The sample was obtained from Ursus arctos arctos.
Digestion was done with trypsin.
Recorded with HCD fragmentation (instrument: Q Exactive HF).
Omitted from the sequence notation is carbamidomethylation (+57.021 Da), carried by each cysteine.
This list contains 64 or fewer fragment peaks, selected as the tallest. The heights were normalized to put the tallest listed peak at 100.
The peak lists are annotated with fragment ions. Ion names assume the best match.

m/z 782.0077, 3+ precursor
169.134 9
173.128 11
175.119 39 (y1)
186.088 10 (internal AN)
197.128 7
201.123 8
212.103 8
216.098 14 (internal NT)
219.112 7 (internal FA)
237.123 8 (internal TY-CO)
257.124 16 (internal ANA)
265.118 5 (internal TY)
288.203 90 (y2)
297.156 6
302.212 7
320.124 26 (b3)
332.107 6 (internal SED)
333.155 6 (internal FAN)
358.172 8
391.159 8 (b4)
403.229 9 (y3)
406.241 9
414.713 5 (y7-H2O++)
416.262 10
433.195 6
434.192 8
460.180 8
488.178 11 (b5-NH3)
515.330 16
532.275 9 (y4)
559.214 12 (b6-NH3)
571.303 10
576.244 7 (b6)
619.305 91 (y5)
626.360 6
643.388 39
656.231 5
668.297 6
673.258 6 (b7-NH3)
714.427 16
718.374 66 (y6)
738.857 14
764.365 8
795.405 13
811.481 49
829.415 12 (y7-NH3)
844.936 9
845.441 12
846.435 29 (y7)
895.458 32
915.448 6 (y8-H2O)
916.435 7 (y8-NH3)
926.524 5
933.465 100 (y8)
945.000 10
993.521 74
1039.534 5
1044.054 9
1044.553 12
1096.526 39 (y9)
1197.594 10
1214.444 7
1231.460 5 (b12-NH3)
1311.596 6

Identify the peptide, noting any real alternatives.
GDFANANNNDNTYSQVSEDLR, confident

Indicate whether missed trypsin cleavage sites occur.
Zero.